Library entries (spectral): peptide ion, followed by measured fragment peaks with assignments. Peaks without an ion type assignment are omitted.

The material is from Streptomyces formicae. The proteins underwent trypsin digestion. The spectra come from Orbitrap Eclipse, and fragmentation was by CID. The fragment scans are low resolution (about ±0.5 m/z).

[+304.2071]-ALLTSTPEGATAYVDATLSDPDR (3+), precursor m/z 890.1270
387.24  56 y3, 484.30  21 y4-H2O, 502.25  100 y4, 589.30  77 y5
700.39  67 b12-H2O++, 703.49  38 b4, 704.47  21 b4 isotope, 790.89  32 b13++
803.46  25 y7, 840.38  17 b14++, 873.55  83 b6-H2O, 989.63  17 y9
1070.53  17 y10-H2O, 1084.07  23 b19++, 1251.60  32 y11, 1252.61  27 y11 isotope
Estimated confidence: very strong